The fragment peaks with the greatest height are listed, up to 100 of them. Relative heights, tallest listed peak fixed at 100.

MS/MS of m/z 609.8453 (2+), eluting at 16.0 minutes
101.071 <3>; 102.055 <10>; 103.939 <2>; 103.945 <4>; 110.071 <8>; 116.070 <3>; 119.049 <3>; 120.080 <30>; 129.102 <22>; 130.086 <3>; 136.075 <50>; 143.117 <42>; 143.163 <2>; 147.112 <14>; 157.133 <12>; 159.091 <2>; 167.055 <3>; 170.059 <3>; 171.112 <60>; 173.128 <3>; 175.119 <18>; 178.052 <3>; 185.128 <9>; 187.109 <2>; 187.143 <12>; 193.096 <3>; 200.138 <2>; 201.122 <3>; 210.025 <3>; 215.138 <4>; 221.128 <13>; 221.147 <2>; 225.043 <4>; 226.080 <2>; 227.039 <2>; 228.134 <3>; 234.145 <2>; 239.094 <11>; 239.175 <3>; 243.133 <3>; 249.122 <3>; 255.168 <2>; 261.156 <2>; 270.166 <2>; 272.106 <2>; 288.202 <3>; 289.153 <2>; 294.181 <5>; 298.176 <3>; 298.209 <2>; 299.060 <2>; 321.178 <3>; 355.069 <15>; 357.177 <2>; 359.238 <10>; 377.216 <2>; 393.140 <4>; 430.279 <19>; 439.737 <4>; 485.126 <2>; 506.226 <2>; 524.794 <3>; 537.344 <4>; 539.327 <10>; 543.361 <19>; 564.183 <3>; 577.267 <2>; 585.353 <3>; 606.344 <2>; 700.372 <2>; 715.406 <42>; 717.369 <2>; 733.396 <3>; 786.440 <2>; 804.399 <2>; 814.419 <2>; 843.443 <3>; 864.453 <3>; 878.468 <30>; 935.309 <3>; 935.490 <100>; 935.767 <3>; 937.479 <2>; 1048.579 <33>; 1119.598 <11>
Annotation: 175.119 is y(1); 288.202 is y(2); 359.238 is y(3); 430.279 is y(4); 543.361 is y(5); 715.406 is y(6); 878.468 is y(7); 439.737 is y(7)++; 935.490 is y(8); 1048.579 is y(9); 524.794 is y(9)++; 1119.598 is y(10); 171.112 is b(2); 143.117 is a(2); 157.133 is int. AL-CO; 185.128 is int. AL; 357.177 is int. D(+57.02)LA; 393.140 is int. GYD(+57.02); 136.075 is imm. Y
Suggested sequence: VALGYD(+57.02)LAALR (confidence 90%)
Elemental formula: C55H91N15O16
Calculated monoisotopic mass: 1217.6768 Da
Error: -0.6 ppm
Explained intensity: 61%
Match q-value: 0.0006
Protein match: Multifunctional protein pyr1-3 (pyr1-3, P20054)
Position in protein: 720-730
Neutral mass: 1217.676 Da

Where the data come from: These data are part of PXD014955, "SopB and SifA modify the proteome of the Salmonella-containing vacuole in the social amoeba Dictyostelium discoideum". Species in the dataset: Dictyostelium discoideum and Salmonella enterica subsp. enterica serovar Typhimurium str. 14028S. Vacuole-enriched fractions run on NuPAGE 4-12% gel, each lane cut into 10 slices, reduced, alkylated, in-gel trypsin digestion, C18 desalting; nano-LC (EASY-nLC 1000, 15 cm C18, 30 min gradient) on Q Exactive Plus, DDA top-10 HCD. Sample details: fraction: gel slice 2. The digestion used trypsin. Frag. method: HCD.